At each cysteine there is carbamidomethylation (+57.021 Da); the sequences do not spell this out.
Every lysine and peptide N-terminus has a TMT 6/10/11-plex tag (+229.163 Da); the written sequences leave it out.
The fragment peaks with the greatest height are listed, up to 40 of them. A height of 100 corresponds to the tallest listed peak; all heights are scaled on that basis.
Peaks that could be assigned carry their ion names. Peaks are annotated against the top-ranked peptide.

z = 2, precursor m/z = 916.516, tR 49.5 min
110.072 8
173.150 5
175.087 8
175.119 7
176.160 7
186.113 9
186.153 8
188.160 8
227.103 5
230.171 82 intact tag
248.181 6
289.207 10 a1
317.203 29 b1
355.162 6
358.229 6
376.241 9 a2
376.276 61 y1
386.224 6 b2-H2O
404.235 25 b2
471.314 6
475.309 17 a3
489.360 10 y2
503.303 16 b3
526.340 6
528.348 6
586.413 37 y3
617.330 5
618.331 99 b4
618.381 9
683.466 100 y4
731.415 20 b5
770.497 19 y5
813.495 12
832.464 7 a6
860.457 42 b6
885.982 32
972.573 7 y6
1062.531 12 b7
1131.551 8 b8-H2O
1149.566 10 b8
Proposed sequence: SSVDLEW[+15.9949]SPPLK
Estimated confidence: high
PTMs: oxidation on W7
Calculated monoisotopic mass: 1831.0133 Da
Share of listed intensity explained: 80%
Bonds covered: 11 of 11
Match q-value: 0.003
From protein: Titin (Ttn, A2ASS6)
Location: 18224-18235
Organism: Mus musculus
Precursor neutral mass: 1831.017 Da
Order not shown by the fragments: none

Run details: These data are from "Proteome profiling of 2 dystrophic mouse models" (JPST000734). The sample was prepared from Mus musculus. Recorded for this sample: strain: C57BL/6 background; material: tibialis anterior muscle; health: mixed: healthy and Duchenne muscular dystrophy models; time: 80 weeks of age; multiplexed genotypes: wild type, mdx, mdx52 (3 mice each); fraction: IEF fraction 43. The proteins underwent trypsin digestion. Measured on Q Exactive (HCD).